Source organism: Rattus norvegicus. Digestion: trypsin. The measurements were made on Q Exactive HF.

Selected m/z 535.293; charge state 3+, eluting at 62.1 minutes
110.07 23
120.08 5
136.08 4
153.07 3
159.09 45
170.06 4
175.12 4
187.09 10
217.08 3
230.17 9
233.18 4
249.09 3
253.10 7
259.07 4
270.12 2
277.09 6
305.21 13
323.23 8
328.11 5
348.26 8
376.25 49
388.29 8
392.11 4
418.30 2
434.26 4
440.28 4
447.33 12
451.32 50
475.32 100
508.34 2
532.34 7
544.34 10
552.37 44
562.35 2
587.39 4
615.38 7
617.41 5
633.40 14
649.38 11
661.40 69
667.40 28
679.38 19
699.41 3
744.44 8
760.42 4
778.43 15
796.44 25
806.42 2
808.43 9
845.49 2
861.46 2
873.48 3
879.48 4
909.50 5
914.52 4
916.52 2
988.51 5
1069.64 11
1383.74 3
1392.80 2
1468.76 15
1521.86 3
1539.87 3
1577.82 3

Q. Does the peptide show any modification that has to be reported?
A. Yes. Mods: a TMTpro tag on the N-terminus, oxidation on M4 and a TMTpro tag on K8.

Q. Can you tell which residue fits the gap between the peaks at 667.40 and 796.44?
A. The residue mass of glutamate (E) is 129.04, which matches the gap of 129.04.

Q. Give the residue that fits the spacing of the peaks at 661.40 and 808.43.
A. Gap of 147.03 observed, consistent with residue mass 147.04 for methionine (M) with oxidation.

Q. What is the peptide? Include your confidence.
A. [TMTpro]-AVWM[Oxidation]EDTK[TMTpro], probability 99%

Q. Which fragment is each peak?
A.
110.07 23 ?
120.08 5 ?
136.08 4 ?
153.07 3 ?
159.09 45 imm W
170.06 4 ?
175.12 4 ?
187.09 10 ?
217.08 3 DT internal
230.17 9 ?
233.18 4 ?
249.09 3 M[Oxidation]E-CO internal
253.10 7 ?
259.07 4 M[Oxidation]E-H2O internal
270.12 2 ?
277.09 6 M[Oxidation]E internal
305.21 13 whole tag
323.23 8 ?
328.11 5 ?
348.26 8 a1
376.25 49 b1
388.29 8 ?
392.11 4 M[Oxidation]ED internal
418.30 2 ?
434.26 4 ?
440.28 4 ?
447.33 12 a2
451.32 50 y1
475.32 100 b2
508.34 2 ?
532.34 7 ?
544.34 10 ?
552.37 44 y2
562.35 2 ?
587.39 4 ?
615.38 7 ?
617.41 5 ?
633.40 14 a3
649.38 11 y3-H2O
661.40 69 b3
667.40 28 y3
679.38 19 ?
699.41 3 ?
744.44 8 b4-CH4SO
760.42 4 ?
778.43 15 y4-H2O
796.44 25 y4
806.42 2 ?
808.43 9 b4
845.49 2 ?
861.46 2 ?
873.48 3 b5-CH4SO
879.48 4 y5-CH4SO
909.50 5 ?
914.52 4 ?
916.52 2 ?
988.51 5 b6-CH4SO
1069.64 11 ?
1383.74 3 ?
1392.80 2 ?
1468.76 15 ?
1521.86 3 ?
1539.87 3 ?
1577.82 3 ?